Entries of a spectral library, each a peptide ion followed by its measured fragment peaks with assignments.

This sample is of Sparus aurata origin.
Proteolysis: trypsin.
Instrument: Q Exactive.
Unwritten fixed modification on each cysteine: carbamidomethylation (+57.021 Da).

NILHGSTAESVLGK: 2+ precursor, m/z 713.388
110.0715 100 imm H
110.5603 18
120.0807 89
129.1021 59 y1-H2O
130.0862 24 y1-NH3
136.0755 74
142.1761 15
142.5083 15
144.4053 16
144.4107 15
146.6234 16
147.1126 45 y1
159.0910 19
166.0604 14
200.1387 85 a2
204.1340 81 y2
223.1543 16
228.1339 65 b2
248.3187 18
251.1494 17
274.2341 15
283.1437 90
311.1382 34
316.1174 14
317.2174 52 y3
332.6851 17
341.2173 27 b3
341.9283 14
347.4291 15
351.4287 16
376.2874 18
416.2858 19 y4
421.1508 20
440.1780 18
442.2478 18
464.7362 25
477.1311 17
522.2338 18
543.2817 41 y11++
582.3065 16
599.3864 32
600.3239 22
607.0717 14
609.2427 19
650.3267 49
659.3665 16
692.3372 35
716.3915 36
736.3049 22
791.4010 26
794.4176 21 b8
807.3378 29
831.4214 83
875.6800 17
882.4286 18
948.4964 78 y10
992.4779 22 b10-H2O
1010.4852 27 b10
1050.3409 19
1085.5537 32 y11
1091.5460 24 b11-H2O
1121.6323 19
ID confidence: 99%

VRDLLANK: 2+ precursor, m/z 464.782
67.2577 2
70.0658 21
72.0814 20 imm V
72.0830 2
84.0449 13
84.0813 46 imm K-NH3
86.0024 2
86.0969 31 imm L/I
87.0557 10 imm N
88.0398 2 imm D
91.0576 2
98.4337 2
101.0713 4
101.1076 2 imm K
102.0553 9
104.0533 2
110.0715 11
112.0870 3 imm R-NH3
119.0492 5
120.0809 8
129.0658 5
129.1022 78 y1-H2O
130.0862 23 y1-NH3
136.0756 100
143.0818 2
147.0760 2
147.1126 34 y1
155.0819 2
157.0968 3
158.0922 3
159.0759 2
160.1888 2
162.4697 2
166.0610 3
171.0761 3
175.1190 10
178.0859 10
183.1127 2
183.6719 2
184.1081 2
186.0866 2
186.1239 2
189.0866 3
197.1282 2
198.1236 3
199.0711 2
209.0919 4
209.1024 3
223.0641 2
223.1075 19
226.1181 25
227.1019 3
231.1118 2
232.1404 3
233.0915 6
235.1444 3
239.1497 4 b2-NH3
240.0980 4
244.1291 10 y2-NH3
244.1656 2
251.1021 6
256.1762 5 b2
261.1557 12 y2
274.1025 4
274.1870 2
280.4165 2
285.1917 5
294.6159 2
297.1554 4
312.1660 6
329.1933 19
332.1924 5 y3
354.1762 4 b3-NH3
361.0262 7
371.2031 9 b3
400.2578 2
431.7244 2
432.3645 2
439.2690 2
442.2768 2
455.7744 2 p-H2O++
456.2676 5 p-NH3++
467.2612 2 b4-NH3
475.2709 2
484.2858 14 b4
492.2556 2
527.3325 2
549.2773 15
556.3004 3
569.3754 6 a5
597.3706 18 b5
640.4133 11 a6
666.2894 2
668.4080 24 b6
678.3176 7
685.4338 2
765.3499 10
782.4491 8 b7
783.4368 8
819.7712 2
ID confidence: 99%

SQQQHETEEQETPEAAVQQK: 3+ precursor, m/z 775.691
199.1075 10 int TP
206.2735 11
216.0976 19 b2
240.0967 16
248.8535 9
257.1243 9 int QQ
266.1253 8 int QH
271.1035 22
273.1738 8
283.0369 11
298.1396 9 int PEA
333.1537 10
364.1817 9
388.3898 9
403.2281 16 y3
408.5151 9
435.7372 29 y8++
468.2453 12 int PEAAV
573.3330 21 y5
644.3715 25 y6
713.3801 9
738.3143 11 b6
766.4708 10
773.4099 11 y7
870.4662 100 y8
948.1091 12
968.4050 19 b8
971.5103 25 y9
1036.2542 11
1097.4452 16 b9
1160.5422 11
1161.5431 20
1226.4982 12
1341.7303 11
1437.5907 15 b12-H2O
1478.1646 12
1515.1094 12
1769.0706 15
1978.8706 12
ID confidence: 99%